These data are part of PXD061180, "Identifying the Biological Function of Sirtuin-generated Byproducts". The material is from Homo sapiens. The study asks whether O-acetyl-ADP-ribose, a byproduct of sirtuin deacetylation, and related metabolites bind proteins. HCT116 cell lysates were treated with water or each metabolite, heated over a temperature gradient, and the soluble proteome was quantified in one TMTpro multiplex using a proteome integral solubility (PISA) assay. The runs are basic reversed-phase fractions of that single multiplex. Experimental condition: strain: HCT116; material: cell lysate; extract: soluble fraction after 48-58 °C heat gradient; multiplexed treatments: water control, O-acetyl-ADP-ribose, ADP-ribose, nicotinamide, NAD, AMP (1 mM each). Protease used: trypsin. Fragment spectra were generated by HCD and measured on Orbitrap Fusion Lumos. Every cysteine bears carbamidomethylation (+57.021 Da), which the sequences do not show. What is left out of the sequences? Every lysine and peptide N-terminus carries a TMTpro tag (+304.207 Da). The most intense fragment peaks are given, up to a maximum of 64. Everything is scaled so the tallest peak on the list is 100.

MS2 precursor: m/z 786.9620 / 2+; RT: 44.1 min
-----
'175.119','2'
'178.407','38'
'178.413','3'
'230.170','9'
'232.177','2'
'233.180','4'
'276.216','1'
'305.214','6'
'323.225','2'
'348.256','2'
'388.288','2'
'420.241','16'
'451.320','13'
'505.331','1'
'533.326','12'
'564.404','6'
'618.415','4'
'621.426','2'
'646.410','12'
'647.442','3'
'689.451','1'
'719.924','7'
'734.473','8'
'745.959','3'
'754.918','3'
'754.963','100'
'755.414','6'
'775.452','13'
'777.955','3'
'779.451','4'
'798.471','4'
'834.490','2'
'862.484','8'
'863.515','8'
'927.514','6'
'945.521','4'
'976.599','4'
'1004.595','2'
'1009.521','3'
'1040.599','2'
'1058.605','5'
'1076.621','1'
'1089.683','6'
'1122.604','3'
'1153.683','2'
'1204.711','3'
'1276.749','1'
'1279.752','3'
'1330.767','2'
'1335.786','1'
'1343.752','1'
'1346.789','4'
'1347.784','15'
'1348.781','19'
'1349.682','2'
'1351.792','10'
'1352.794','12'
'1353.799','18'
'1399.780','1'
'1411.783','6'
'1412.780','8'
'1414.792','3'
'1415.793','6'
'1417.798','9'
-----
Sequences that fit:
#1 DLIESM(+15.99)LK, almost certain
Mass error: +0.3 ppm | Matched intensity: 54% | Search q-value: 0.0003 | Species: Homo sapiens | Neutral mass: 1571.909 Da | Specificity: one end was not made by the enzyme
Fragment annotation: 451.32 y1, 564.40 y2, 798.47 y4, 927.51 y5, 1040.60 y6, 1153.68 y7, 420.24 b1, 533.33 b2, 646.41 b3, 775.45 b4, 862.48 b5, 1009.52 b6, 1122.60 b7, 647.44 y3-CH4SO, 734.47 y4-CH4SO, 863.52 y5-CH4SO, 976.60 y6-CH4SO, 1089.68 y7-CH4SO, 945.52 b6-CH4SO, 1058.61 b7-CH4SO, 505.33 a2, 618.42 a3, 834.49 a5, 754.96 precursor-CH4SO++, 777.96 precursor-H2O++, 305.21 whole tag